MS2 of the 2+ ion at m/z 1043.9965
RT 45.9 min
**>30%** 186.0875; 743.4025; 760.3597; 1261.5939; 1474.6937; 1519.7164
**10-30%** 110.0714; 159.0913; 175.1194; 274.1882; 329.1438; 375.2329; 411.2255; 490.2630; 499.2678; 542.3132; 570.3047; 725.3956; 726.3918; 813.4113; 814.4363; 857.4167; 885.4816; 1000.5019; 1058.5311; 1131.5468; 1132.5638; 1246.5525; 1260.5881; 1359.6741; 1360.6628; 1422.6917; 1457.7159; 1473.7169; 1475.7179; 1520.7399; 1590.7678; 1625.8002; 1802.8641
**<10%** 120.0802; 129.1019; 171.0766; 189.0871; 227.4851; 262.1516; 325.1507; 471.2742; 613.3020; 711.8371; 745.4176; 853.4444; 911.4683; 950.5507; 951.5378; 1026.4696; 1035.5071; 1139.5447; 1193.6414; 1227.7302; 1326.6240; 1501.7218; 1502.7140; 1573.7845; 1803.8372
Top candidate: TSWSPAGENVFSYHITYK (90%)
Modified residues: none; Elemental formula: C97H135N23O29; Calculated mass: 2085.9796 Da; Error: -0.6 ppm; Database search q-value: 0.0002; Source protein: Collagen alpha-1(XII) chain (COL12A1, F1N401); Location: 650-667; Organism: Bos taurus; Order not shown by the fragments: T1-S2, W3-S4, P5-A6, G7-V10, S12-I15, T16-K18
Peak identities: 411.2255: y3; 911.4683: y7; 1058.5311: y8; 1457.7159: y12; 1625.8002: y14; 813.4113: y14++; 189.0871: b2; 129.1019: y1-H2O; 570.3047: y9-H2O++; 171.0766: b2-H2O; 1246.5525: b12-NH3; 110.0714: imm. H; 120.0802: imm. F; 159.0913: imm. W
Probably mixed in: GQVGGDVNVEMDAAPGVDLSR, 2+, precursor 1043.50. Ions: 175.1194: y1; 186.0875: b2; 262.1516: y2; 490.2630: y4; 743.4025: y7; 885.4816: y9; 1131.5468: y11; 1260.5881: y12

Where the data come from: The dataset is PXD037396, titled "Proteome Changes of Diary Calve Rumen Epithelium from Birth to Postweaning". Sampled organism(s): Bos taurus. Recorded for this sample: strain: Holstein; material: rumen epithelium. enzyme=trypsin. The fragmentation method was HCD, and the measurements were made on Q Exactive HF.